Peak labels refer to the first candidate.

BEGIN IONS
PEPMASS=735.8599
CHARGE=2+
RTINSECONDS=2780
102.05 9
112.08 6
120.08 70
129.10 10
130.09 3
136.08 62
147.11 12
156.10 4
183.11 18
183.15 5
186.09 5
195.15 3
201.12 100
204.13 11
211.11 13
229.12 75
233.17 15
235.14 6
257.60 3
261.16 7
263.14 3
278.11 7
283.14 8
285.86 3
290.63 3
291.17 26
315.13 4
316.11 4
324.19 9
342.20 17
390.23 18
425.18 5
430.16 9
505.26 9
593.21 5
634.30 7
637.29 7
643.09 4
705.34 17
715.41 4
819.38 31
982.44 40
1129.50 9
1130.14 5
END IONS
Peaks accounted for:
  147.11 y1 +K
  204.13 y2 +G
  291.17 y3 +S
  390.23 y4 +V
  505.26 y5 +D
  634.30 y6 +E
  705.34 y7 +A
  819.38 y8 +N
  982.44 y9 +Y
  229.12 b2 +EV
  342.20 b3 +L
  129.10 y1-H2O
  130.09 y1-NH3
  211.11 b2-H2O
  324.19 b3-H2O
  102.05 a1
  201.12 a2
  186.09 int(NA)
  233.17 int(LF-CO)
  261.16 int(LF)
  278.11 int(YN)
  315.13 int(NAE)
  316.11 int(AED)
  425.18 int(FYN)
  430.16 int(NAED)
  120.08 imm(F)
  136.08 imm(Y)
Best match: EVLFYNAEDVSGK
Match confidence: 0.99
Precursor error: +1.0 ppm
Explained intensity: 86%
Bond coverage: 11 of 12
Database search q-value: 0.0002
Protein: Uncharacterized protein (TPE_1688, S5ZV88)
Protein positions: 293-305
Residues whose order the peaks leave open: E1-V2

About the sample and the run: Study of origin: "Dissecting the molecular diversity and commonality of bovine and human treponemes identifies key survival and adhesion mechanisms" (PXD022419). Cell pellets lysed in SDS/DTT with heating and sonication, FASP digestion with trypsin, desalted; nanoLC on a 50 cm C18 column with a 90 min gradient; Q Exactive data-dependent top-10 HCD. Sample conditions: organism: Treponema pedis; material: cell pellet. Enzyme: trypsin. The instrument was Q Exactive.